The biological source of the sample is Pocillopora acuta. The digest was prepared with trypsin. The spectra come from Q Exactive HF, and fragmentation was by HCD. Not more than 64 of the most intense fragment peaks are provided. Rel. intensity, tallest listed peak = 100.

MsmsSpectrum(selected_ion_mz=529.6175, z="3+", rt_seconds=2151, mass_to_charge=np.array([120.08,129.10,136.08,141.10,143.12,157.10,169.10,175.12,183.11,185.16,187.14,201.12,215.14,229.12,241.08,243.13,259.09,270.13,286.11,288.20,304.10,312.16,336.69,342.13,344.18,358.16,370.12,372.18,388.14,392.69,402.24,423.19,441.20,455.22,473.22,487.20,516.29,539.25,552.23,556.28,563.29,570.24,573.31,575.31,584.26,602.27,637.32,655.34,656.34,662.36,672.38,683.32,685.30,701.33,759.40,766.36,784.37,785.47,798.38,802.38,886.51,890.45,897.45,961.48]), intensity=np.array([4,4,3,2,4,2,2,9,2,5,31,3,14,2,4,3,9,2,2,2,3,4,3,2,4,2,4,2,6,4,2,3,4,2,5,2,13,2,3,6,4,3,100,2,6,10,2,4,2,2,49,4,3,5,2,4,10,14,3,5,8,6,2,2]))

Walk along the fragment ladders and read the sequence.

The 3+ precursor ion, m/z 529.6175, has neutral mass 1585.831 Da.

The y series goes from the C-terminus, and its starting value is water plus a proton (19.018):
y1 175.12: +156.10 = R
y2 288.20: +113.08 = L/I
y3 402.24: +114.04 = N
y4 516.29: +114.05 = N
y5 573.31: +57.02 = G
y6 672.38: +99.07 = V
y8 886.51: +214.13 = possibly L/I + T (order not shown)
Taking the last y ion from MH+ leaves 700.33 = a stretch that the mass alone does not identify

With a proton (1.007) as the starting point, the b ladder from the N-terminus reads:
b2 215.14: +214.13 = possibly L/I + T (order not shown)
b3 344.18: +129.04 = E
b4 473.22: +129.04 = E
b5 602.27: +129.05 = E
b6 701.33: +99.06 = V
b7 802.38: +101.05 = T

Between the cleavages of b 802.38 and y 672.38, by the precursor mass: 113.09 = L/I

Putting the steps together: [gap 214.13]EEEVTLVGNNLR. This is not a full sequence. Each L may be isoleucine.

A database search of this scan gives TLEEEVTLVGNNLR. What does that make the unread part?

214.13 Da is TL, whose residues add up to 214.132.
Total: 1585.831 Da calculated, 1585.831 Da from the precursor.

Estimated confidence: 0.99
Annotated peaks:
* 573.31 = y5
* 672.38 = y6
* 187.14 = a2
* 215.14 = b2
* 516.29 = y4
* 784.37 = b7-H2O
* 602.27 = b5
* 175.12 = y1
* 259.09 = int EE
* 886.51 = y8
* 388.14 = int EEE
* 556.28 = y5-NH3
* 584.26 = b5-H2O
* 802.38 = b7
* 473.22 = b4
* 701.33 = b6
* 683.32 = b6-H2O
* 370.12 = int EEE-H2O
* 241.08 = int EE-H2O
* 655.34 = y6-NH3
* 129.10 = int VG-CO
* 344.18 = b3
* 201.12 = int VT
* 243.13 = int LE
* 336.69 = y6²⁺
* 897.45 = b8-H2O
* 288.20 = y2
* 402.24 = y3
* 358.16 = int EEV
* 455.22 = b4-H2O
* 286.11 = int GNN
* 372.18 = int LEE
* 229.12 = int EV
* 487.20 = int EEEV
* 183.11 = int VT-H2O
* 157.10 = int VG